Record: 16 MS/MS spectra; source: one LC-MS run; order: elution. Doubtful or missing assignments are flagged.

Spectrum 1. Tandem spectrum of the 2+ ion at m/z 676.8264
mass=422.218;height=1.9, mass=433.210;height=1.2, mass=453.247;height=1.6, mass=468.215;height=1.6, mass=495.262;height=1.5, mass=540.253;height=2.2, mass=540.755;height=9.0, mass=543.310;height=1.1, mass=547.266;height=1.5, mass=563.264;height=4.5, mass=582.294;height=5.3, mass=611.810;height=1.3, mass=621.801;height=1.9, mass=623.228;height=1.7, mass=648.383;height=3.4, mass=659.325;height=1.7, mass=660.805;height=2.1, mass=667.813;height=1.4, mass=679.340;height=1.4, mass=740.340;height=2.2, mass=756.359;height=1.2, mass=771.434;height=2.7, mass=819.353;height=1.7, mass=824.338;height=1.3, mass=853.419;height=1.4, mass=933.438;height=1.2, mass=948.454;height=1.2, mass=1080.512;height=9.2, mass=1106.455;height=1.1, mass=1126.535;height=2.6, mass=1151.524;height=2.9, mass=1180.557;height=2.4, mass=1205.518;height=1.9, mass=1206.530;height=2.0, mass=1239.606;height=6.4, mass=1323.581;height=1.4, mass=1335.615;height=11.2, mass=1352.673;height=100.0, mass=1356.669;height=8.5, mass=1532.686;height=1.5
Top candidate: INHGILYDEEK with a sodium ion in place of a proton (+21.982 Da) (unlocalised) - 40%; alternatively something else - 60%
Labelled peaks: [(422.218, "b4"), (563.264, "y9++"), (648.383, "b6"), (667.813, "precursor-H2O++"), (1206.530, "b10")]

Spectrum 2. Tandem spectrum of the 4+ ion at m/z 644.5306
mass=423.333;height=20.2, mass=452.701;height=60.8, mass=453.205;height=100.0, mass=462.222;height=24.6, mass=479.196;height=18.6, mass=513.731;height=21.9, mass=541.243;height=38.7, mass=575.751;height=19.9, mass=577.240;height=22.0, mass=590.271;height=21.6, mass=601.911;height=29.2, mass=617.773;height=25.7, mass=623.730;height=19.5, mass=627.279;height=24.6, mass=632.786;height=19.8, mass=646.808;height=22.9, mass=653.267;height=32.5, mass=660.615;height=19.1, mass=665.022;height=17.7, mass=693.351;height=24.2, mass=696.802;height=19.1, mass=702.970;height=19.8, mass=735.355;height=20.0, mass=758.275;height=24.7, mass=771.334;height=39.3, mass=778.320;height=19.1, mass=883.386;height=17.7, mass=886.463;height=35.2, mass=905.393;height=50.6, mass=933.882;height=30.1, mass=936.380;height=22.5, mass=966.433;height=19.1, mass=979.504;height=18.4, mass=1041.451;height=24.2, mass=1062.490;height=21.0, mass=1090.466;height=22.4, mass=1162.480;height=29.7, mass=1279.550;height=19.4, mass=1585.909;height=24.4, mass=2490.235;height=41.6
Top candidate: [+57.0215]-TYETTLEKC[+57.0215]C[+57.0215]AAADPHEC[+57.0215]YAK - 15%; alternatively TYETTLEK[+57.0215]C[+57.0215]C[+57.0215]AAADPHEC[+57.0215]YAK - 15%; alternatively TYETTLE[+57.0215]KC[+57.0215]C[+57.0215]AAADPHEC[+57.0215]YAK - 5%; alternatively something else - 65%
Labelled peaks (best match): [(452.701, "y7++"), (541.243, "y4"), (653.267, "b5"), (1090.466, "y9")]

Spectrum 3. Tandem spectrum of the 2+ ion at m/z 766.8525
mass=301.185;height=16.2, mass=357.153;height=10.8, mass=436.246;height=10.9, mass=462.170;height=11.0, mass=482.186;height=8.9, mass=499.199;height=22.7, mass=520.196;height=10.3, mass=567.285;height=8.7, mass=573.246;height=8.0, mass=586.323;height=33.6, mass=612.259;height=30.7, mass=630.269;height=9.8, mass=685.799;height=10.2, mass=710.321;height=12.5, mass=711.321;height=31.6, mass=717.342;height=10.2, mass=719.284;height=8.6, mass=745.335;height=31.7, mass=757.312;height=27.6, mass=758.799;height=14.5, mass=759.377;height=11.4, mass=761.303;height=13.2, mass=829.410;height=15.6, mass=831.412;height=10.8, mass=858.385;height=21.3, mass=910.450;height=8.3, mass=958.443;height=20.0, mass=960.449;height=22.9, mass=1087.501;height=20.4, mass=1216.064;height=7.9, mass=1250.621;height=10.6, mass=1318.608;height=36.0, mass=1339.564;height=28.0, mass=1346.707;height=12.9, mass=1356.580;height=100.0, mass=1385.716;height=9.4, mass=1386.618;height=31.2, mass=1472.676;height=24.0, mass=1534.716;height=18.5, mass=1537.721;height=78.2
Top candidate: none found

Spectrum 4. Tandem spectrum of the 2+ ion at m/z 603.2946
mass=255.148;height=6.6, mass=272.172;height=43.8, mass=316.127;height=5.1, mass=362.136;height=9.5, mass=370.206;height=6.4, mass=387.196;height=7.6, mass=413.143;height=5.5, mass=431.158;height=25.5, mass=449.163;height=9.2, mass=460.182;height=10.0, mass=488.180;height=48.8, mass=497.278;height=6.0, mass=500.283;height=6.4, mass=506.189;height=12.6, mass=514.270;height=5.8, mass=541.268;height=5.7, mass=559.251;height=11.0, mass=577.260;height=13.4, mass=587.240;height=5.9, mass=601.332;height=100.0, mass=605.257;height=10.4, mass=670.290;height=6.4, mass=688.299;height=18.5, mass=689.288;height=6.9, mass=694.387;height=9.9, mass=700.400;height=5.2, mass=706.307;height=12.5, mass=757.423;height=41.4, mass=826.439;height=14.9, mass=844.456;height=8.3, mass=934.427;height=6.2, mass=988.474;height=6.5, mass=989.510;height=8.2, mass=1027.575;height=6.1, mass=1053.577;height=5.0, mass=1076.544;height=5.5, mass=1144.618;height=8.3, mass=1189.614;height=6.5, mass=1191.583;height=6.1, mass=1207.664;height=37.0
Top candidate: ESYS[-18.0106]GVTLDPR - 85%; alternatively something else - 15%
Labelled peaks: [(255.148, "y2-NH3"), (272.172, "y2"), (362.136, "b3-H2O"), (370.206, "y7-H2O++"), (387.196, "y3"), (431.158, "b4-H2O"), (449.163, "b4"), (488.180, "b5-H2O"), (500.283, "y4"), (506.189, "b5"), (577.260, "a6"), (587.240, "b6-H2O"), (601.332, "y5"), (605.257, "b6"), (688.299, "b7-H2O"), (700.400, "y6"), (706.307, "b7"), (757.423, "y7"), (826.439, "y8"), (934.427, "b9"), (989.510, "y9"), (1076.544, "y10")]

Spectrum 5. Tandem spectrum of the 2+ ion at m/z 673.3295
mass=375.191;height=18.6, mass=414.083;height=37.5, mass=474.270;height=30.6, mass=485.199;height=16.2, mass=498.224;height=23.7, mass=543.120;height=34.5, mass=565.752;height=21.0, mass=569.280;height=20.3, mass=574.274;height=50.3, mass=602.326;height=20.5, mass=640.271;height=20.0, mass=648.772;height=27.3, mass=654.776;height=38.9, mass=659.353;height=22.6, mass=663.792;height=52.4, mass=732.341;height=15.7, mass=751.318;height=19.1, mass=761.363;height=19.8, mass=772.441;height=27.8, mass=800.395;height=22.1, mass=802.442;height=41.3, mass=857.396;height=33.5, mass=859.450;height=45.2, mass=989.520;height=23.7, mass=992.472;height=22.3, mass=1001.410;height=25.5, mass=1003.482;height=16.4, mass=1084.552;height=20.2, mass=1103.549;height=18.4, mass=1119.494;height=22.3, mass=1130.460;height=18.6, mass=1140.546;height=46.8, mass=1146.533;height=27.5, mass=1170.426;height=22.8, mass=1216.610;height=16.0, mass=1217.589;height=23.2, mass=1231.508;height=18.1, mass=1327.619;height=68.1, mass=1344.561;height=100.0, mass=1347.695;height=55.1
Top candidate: ELD[+57.0215]ESLQVAER - 20%; alternatively ELDE[+57.0215]SLQVAER - 15%; alternatively something else - 65%
Labelled peaks (best match): [(474.270, "y4"), (602.326, "y5"), (802.442, "y7"), (1103.549, "y9"), (1216.610, "y10")]

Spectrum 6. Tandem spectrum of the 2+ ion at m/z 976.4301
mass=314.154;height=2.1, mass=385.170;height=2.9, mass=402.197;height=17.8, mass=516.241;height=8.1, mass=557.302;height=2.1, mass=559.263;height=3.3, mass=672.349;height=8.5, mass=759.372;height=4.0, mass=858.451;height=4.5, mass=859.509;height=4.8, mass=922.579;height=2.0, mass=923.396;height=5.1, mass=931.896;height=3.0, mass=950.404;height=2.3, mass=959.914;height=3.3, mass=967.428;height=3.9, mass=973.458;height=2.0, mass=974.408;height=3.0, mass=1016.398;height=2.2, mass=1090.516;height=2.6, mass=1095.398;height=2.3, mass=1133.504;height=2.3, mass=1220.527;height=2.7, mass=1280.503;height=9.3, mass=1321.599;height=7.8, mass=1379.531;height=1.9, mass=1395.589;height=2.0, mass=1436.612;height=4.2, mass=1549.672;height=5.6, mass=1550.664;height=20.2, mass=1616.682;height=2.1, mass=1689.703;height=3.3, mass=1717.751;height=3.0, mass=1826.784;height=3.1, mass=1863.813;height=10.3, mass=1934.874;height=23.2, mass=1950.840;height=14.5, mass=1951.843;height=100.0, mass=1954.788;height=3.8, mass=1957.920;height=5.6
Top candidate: AQTTVTC[+57.0215]MENGW[+15.9949]SPTPR - 20%; alternatively AQTTVTC[+57.0215]M[+15.9949]ENGWSPTPR - 15%; alternatively something else - 65%
Labelled peaks (best match): [(385.170, "b4-NH3"), (402.197, "b4"), (557.302, "y5"), (759.372, "y6"), (967.428, "precursor-H2O++"), (1550.664, "y13"), (1863.813, "y16-NH3")]

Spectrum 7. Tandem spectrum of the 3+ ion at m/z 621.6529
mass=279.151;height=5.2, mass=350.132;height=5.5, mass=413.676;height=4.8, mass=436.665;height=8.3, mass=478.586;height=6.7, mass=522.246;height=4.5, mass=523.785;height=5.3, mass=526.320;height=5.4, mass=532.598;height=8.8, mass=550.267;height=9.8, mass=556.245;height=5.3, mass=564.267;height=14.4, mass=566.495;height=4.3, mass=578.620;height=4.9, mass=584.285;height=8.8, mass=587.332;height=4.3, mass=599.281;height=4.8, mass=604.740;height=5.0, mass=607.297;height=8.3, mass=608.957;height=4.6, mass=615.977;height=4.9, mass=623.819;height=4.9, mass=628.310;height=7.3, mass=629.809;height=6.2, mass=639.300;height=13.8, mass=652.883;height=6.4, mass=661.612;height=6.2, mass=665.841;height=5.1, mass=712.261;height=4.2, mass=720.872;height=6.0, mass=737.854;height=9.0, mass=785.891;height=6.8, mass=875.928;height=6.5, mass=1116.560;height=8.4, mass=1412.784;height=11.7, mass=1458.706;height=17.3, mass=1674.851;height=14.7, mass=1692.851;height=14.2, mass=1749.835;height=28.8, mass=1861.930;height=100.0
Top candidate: LGPHAGDVEGH[+57.0215]LSFLEK - 30%; alternatively LGPHAGDVE[+57.0215]GHLSFLEK - 10%; alternatively something else - 60%
Labelled peaks (best match): [(532.598, "y14+++"), (550.267, "y9-NH3++"), (564.267, "b11++"), (615.977, "precursor-NH3+++"), (665.841, "y11++"), (720.872, "y13-H2O++"), (737.854, "b14++"), (1116.560, "y9"), (1458.706, "y13"), (1674.851, "y15-H2O"), (1692.851, "y15"), (1749.835, "y16")]

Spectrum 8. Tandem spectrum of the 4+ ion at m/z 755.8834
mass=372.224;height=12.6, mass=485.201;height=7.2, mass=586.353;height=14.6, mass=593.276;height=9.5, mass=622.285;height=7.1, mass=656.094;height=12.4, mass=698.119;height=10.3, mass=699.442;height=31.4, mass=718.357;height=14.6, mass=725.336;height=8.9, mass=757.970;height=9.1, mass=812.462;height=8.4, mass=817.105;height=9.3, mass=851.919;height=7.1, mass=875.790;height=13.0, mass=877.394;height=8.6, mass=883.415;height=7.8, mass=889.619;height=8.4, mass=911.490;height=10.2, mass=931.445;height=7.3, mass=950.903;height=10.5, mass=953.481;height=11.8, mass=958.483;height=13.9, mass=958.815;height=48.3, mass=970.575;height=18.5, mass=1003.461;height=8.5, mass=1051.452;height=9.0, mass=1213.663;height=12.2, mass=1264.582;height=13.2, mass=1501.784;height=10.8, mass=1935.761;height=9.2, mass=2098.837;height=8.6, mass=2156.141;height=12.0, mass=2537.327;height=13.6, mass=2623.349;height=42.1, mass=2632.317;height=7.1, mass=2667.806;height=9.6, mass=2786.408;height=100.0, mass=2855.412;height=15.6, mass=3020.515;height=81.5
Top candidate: FSYSSGHVHLSSENKFQN[+0.9840]SAILTIQPK - 55%; alternatively FSYSSGHVHLSSENKFQ[+0.9840]NSAILTIQPK - 30%; alternatively FSYSSGHVHLSSEN[+0.9840]KFQNSAILTIQPK - 10%
Labelled peaks (best match): [(372.224, "y3"), (485.201, "b4"), (586.353, "y5"), (699.442, "y6"), (817.105, "y22+++"), (953.481, "y17++"), (958.483, "y26+++"), (958.815, "b26+++"), (970.575, "y9"), (1213.663, "y11"), (2156.141, "y19"), (2623.349, "y24"), (2632.317, "b24-NH3"), (2786.408, "y25"), (2855.412, "y26-H2O"), (3020.515, "precursor")]

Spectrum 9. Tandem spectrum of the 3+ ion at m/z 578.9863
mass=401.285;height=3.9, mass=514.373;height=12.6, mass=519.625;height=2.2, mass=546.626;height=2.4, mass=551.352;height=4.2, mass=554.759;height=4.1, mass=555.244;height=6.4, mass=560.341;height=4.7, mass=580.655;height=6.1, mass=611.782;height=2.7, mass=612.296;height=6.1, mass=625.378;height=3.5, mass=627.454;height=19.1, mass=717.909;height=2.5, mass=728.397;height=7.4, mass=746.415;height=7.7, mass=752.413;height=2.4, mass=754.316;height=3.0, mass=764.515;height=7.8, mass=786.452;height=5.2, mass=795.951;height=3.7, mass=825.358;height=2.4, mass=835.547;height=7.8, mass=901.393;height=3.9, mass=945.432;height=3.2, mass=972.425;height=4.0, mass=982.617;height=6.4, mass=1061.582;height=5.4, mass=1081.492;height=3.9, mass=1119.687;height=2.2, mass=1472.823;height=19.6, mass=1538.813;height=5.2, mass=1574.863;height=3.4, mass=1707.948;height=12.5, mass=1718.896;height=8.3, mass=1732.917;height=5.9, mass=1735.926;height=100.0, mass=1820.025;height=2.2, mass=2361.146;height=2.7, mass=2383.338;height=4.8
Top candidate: YVGGQE[-18.0106]HFAHLLILR - 85%; alternatively something else - 15%
Labelled peaks: [(401.285, "y3"), (514.373, "y4"), (554.759, "b10++"), (560.341, "y9++"), (627.454, "y5"), (728.397, "y13-NH3++"), (764.515, "y6"), (786.452, "y14++"), (835.547, "y7"), (982.617, "y8"), (1119.687, "y9"), (1472.823, "y13")]

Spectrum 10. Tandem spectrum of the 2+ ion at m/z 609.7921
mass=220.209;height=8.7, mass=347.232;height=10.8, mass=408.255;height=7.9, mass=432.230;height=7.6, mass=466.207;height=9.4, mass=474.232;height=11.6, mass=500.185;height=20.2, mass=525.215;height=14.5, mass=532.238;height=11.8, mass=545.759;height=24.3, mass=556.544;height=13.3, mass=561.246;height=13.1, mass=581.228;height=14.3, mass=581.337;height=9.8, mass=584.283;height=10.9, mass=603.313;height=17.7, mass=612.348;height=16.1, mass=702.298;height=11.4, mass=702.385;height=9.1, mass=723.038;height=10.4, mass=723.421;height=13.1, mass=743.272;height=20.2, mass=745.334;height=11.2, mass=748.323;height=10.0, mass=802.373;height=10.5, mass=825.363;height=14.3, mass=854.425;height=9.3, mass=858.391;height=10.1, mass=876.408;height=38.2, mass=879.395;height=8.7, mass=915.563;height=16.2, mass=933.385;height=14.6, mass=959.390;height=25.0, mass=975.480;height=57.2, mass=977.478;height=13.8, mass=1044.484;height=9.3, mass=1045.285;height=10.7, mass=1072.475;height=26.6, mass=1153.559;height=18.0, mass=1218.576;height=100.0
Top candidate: GWVTDGFSSLK + a sodium ion in place of a proton (+21.982 Da) (site open) - 90%
Labelled peaks: [(347.232, "y3"), (581.228, "b5"), (581.337, "y5"), (858.391, "y8-H2O"), (876.408, "y8"), (959.390, "b9"), (975.480, "y9"), (1044.484, "a10"), (1072.475, "b10"), (1218.576, "precursor")]

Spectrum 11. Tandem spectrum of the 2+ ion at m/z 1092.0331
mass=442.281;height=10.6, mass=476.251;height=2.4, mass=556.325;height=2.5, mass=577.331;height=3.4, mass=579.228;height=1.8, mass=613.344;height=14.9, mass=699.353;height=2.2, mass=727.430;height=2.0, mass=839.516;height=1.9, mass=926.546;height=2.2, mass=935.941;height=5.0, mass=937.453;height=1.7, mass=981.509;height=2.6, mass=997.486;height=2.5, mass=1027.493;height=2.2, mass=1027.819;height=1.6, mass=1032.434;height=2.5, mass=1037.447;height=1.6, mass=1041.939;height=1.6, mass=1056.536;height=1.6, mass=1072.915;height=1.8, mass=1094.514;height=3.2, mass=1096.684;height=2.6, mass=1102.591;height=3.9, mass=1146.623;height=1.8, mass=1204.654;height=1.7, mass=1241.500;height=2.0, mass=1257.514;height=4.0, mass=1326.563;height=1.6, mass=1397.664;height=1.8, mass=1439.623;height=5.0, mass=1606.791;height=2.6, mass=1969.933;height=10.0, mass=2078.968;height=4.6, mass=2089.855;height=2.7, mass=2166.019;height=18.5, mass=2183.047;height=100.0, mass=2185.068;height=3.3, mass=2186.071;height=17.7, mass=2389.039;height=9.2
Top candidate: NVVYTC[+57.0215]NE[+57.0215]GYSLIGNPVAR - 70%; alternatively something else - 30%
Labelled peaks: [(442.281, "y4"), (476.251, "b4"), (556.325, "y5"), (613.344, "y6"), (839.516, "y8"), (926.546, "y9"), (935.941, "y16++"), (1037.447, "b8"), (1146.623, "y11"), (1257.514, "b10"), (1326.563, "b11-H2O"), (1439.623, "b12-H2O"), (1606.791, "y14"), (1969.933, "y17")]

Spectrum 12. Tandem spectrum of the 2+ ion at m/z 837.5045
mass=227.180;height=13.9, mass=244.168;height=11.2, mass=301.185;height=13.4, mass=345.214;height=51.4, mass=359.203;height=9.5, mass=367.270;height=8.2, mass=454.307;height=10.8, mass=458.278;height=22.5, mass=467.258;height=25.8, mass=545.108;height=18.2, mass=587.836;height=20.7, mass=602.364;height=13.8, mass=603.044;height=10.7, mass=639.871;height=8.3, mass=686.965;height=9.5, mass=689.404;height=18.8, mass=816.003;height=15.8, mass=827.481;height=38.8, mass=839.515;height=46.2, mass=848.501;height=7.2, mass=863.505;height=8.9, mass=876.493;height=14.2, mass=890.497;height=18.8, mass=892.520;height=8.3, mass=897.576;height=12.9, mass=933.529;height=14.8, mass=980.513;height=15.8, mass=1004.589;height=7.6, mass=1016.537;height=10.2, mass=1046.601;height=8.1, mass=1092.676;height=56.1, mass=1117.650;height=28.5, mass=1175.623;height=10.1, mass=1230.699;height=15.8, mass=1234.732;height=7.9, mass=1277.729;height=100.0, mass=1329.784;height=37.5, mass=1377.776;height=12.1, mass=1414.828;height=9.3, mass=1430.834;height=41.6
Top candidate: ALLVGEH[+57.0215]LNIIVTPK - 55%; alternatively ALLVGE[+57.0215]HLNIIVTPK - 15%; alternatively something else - 30%
Labelled peaks (best match): [(244.168, "y2"), (345.214, "y3"), (454.307, "b5"), (890.497, "b8"), (897.576, "y8"), (1117.650, "b10"), (1230.699, "b11"), (1277.729, "y11"), (1329.784, "b12"), (1430.834, "b13")]

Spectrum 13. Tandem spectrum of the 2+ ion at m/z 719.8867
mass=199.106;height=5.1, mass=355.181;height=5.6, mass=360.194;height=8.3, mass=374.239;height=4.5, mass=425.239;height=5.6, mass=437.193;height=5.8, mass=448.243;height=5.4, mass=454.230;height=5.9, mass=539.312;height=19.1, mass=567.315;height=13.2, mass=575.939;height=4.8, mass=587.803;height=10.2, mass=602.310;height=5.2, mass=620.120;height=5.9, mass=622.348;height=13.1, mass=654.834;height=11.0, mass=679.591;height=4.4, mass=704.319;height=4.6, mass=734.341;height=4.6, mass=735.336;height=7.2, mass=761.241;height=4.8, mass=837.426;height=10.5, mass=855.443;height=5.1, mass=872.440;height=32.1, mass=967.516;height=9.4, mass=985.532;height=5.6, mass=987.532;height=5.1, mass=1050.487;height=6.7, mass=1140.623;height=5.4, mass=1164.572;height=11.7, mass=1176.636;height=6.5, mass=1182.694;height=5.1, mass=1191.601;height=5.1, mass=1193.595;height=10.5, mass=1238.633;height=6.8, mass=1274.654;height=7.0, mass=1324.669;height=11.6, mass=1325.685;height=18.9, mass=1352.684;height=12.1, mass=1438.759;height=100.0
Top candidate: LSGN[-17.0265]VLSYTFQVK - 70%; alternatively something else - 30%
Labelled peaks: [(374.239, "y3"), (454.230, "b5"), (567.315, "b6"), (622.348, "y5"), (654.834, "y12-NH3++"), (872.440, "y7"), (967.516, "y8-H2O"), (985.532, "y8"), (1164.572, "y10-NH3"), (1193.595, "b11"), (1238.633, "y11"), (1274.654, "b12-H2O"), (1325.685, "y12"), (1438.759, "precursor")]

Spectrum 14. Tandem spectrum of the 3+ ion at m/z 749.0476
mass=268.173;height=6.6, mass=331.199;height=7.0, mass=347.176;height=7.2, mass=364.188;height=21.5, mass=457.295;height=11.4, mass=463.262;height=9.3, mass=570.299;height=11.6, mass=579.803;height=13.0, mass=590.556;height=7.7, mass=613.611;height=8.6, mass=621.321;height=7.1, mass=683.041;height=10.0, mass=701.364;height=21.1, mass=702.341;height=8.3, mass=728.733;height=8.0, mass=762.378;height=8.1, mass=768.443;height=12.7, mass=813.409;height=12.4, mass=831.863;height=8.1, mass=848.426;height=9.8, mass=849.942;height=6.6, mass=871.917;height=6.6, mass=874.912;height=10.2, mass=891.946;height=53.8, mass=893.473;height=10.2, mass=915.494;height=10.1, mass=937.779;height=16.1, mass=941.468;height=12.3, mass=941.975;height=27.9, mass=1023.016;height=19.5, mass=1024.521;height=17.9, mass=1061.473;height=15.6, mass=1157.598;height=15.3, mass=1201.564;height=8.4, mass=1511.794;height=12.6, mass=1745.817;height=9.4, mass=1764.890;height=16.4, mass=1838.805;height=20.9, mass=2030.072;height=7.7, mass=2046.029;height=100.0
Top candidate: SLYVSATVILHS[-18.0106]GSDMVQAER - 10%; alternatively SLYVSATVILHSGS[-18.0106]DMVQAER - 10%; alternatively SLYVSATVILHSGSD[-18.0106]MVQAER - 10%; alternatively SLYVSATVILHSGSDMVQAE[-18.0106]R - 10%; alternatively something else - 60%
Labelled peaks (best match): [(364.188, "b3"), (463.262, "b4"), (621.321, "b6"), (762.378, "y14++"), (813.409, "b16-H2O++"), (848.426, "y16++"), (891.946, "y17++"), (941.468, "y18++"), (1023.016, "y19++"), (1061.473, "y10"), (1764.890, "y17-H2O")]

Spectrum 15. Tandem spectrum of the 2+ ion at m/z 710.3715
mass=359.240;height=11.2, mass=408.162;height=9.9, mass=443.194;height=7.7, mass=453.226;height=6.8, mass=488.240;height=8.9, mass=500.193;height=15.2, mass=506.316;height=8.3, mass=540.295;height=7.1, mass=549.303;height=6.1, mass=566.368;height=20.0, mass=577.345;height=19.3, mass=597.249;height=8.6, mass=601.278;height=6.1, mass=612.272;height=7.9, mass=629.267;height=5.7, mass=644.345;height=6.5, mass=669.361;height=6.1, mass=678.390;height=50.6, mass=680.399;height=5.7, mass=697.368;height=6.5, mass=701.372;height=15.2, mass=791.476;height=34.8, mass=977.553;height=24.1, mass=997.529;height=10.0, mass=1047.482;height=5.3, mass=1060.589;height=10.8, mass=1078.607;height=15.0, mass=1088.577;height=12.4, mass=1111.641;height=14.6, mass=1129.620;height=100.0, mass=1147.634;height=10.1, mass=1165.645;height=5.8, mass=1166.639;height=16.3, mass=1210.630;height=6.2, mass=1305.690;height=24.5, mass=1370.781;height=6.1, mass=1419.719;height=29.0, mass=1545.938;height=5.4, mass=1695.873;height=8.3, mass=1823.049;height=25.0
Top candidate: not identified

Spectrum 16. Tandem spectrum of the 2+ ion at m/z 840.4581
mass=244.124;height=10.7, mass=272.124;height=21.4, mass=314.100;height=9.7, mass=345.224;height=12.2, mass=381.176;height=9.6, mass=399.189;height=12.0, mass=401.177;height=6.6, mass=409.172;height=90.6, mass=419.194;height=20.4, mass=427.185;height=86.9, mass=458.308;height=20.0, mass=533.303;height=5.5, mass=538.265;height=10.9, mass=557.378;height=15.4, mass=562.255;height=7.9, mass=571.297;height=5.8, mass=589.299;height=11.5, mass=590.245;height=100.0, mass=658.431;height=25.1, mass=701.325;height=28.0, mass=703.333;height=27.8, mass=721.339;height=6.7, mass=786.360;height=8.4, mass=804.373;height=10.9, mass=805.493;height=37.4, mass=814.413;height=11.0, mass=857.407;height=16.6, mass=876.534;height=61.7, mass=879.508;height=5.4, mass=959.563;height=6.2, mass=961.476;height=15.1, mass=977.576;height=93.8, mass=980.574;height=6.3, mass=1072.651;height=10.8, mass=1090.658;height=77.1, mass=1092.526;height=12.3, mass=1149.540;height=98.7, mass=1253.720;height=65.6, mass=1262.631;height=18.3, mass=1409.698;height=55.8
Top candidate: EN[-17.0265]SLYLTAFTVIGIR - 70%; alternatively something else - 30%
Labelled peaks: [(314.100, "b3"), (345.224, "y3"), (399.189, "a4"), (409.172, "b4-H2O"), (427.185, "b4"), (458.308, "y4"), (557.378, "y5"), (590.245, "b5"), (658.431, "y6"), (703.333, "b6"), (786.360, "b7-H2O"), (804.373, "b7"), (805.493, "y7"), (857.407, "b8-H2O"), (876.534, "y8"), (959.563, "y9-H2O"), (977.576, "y9"), (1072.651, "y10-H2O"), (1090.658, "y10"), (1253.720, "y11")]

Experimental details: The sample was obtained from Homo sapiens. The proteins underwent trypsin digestion. The data come from maXis.